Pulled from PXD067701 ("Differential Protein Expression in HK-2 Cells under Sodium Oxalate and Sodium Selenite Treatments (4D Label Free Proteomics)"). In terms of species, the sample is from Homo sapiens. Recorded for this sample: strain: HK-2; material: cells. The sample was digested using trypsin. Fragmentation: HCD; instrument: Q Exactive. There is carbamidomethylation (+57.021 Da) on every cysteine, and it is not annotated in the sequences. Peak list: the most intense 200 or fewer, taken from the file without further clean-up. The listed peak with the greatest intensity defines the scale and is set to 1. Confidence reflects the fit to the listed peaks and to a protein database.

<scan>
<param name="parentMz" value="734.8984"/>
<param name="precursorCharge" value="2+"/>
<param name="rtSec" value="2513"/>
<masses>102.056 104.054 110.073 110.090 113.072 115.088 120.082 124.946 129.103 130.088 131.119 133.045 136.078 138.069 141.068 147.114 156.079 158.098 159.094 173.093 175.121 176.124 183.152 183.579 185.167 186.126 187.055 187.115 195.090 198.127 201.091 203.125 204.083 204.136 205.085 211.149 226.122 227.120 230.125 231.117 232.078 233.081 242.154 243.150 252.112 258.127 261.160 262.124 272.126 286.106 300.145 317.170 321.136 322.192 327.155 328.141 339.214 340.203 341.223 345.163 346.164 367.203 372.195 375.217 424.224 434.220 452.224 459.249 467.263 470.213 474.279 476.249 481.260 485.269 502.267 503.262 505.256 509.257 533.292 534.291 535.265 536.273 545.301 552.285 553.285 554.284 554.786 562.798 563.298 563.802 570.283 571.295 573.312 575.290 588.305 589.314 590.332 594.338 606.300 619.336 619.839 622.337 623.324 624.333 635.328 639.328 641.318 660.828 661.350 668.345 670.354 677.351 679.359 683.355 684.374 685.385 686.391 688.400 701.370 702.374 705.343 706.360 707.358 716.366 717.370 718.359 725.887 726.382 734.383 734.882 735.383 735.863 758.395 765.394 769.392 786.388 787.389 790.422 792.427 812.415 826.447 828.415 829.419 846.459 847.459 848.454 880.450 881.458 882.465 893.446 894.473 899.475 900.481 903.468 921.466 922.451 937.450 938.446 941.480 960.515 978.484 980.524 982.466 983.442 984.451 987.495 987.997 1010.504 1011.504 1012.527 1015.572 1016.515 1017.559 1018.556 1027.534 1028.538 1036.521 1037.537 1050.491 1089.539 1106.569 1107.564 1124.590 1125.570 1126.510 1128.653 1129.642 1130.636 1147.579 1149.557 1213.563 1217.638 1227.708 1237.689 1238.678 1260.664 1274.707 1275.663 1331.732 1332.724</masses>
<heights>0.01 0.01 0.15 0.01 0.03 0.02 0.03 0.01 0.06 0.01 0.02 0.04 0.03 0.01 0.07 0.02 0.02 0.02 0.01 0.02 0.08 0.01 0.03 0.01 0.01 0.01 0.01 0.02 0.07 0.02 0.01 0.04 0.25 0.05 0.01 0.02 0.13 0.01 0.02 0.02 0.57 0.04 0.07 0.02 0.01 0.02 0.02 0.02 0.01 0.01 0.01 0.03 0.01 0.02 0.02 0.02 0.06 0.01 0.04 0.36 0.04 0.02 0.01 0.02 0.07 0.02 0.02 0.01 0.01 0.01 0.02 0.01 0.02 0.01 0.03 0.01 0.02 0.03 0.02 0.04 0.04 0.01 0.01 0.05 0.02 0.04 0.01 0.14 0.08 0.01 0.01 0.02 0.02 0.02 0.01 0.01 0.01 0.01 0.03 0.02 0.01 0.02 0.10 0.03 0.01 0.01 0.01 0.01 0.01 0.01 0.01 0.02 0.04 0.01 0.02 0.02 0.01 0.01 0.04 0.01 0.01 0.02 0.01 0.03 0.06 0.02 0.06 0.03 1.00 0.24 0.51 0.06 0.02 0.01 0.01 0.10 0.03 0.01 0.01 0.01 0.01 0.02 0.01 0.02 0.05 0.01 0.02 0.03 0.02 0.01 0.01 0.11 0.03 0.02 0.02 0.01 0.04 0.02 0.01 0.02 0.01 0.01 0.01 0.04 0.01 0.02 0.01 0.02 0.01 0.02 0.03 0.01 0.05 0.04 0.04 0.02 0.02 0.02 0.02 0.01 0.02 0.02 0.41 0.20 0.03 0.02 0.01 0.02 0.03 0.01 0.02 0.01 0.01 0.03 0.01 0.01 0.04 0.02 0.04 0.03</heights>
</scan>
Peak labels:
M immonium 104.054
H immonium 110.073
y1 175.121
y1 isotope 176.124
b2 195.090
b3 252.112
b4-H2O 321.136
y9 2+ 424.224
b5-H2O 434.220
b5 452.224
a6 481.260
b6 509.257
b12 2+ 533.292
y5 535.265
y5 isotope 536.273
y6-H2O 588.305
a7 594.338
y6 606.300
b7 622.337
b8-H2O 661.350
y7 677.351
b8 679.359
p-H2O 2+ 725.887
p-H2O 2+ isotope 726.382
y8 790.422
y9 847.459
y10 960.515
y11 1017.559
y11 isotope 1018.556
y12 1130.636
y14 1274.707
y15 1331.732
y15 isotope 1332.724
Suggested sequence: HGGSLGLGLAAMGTAR
Match confidence: 99%
Modified residues: none
Formula: C61H105N21O19S
Theoretical neutral mass: 1467.7616 Da
Error: +14.0 ppm
Source protein: 26S proteasome non-ATPase regulatory subunit 1 (PSMD1, Q99460)
Location: 475-490
Order taken from the database: G13-A15